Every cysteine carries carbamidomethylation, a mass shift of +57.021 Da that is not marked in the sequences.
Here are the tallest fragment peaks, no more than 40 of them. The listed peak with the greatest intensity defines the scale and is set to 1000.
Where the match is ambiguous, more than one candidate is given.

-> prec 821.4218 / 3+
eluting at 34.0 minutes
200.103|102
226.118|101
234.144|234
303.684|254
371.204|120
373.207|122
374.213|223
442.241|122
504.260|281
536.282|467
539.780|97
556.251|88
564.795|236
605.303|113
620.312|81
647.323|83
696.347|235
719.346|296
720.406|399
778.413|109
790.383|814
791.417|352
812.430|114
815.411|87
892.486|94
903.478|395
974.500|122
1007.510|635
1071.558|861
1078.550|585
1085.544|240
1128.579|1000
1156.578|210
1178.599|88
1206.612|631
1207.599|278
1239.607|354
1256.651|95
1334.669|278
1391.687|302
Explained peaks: 234.144 [y2], 371.204 [y3], 442.241 [y4], 605.303 [y5], 719.346 [y6], 790.383 [y7], 903.478 [y8], 974.500 [y9], 1071.558 [y10], 536.282 [y10++], 1128.579 [y11], 564.795 [y11++], 1256.651 [y12], 720.406 [b6], 892.486 [b8], 1007.510 [b9], 504.260 [b9++], 1078.550 [b10], 539.780 [b10++], 1206.612 [b11], 1334.669 [b12], 1391.687 [b13], 696.347 [b13++], 1239.607 [y12-NH3], 620.312 [y12-NH3++], 815.411 [precursor-H2O+++], 200.103 [internal AQ], 226.118 [internal GPA]
Proposed peptides:
  TTYRVVATDAQQGPALANYAHSK, probability 99%
Mods: none | Molecular formula: C107H168N32O35 | Intensity explained: 81% | Precursor neutral mass: 2461.244 Da

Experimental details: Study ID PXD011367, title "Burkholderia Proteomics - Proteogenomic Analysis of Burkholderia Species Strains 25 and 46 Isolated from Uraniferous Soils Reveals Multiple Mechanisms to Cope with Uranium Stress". The sample was taken from Burkholderia sp. H5.7(2011). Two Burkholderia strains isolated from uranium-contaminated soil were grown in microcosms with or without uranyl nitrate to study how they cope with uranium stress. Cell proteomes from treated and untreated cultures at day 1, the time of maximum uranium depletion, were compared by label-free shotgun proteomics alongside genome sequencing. Conditions of this sample: strain: SRS-46; genome: SAMN08567954; material: cells; treatment: uranyl nitrate; dose: 1000 µM uranium; time: 1 day; medium: 4 M medium with 0.04% yeast extract. Protease used: trypsin. The data come from Q Exactive.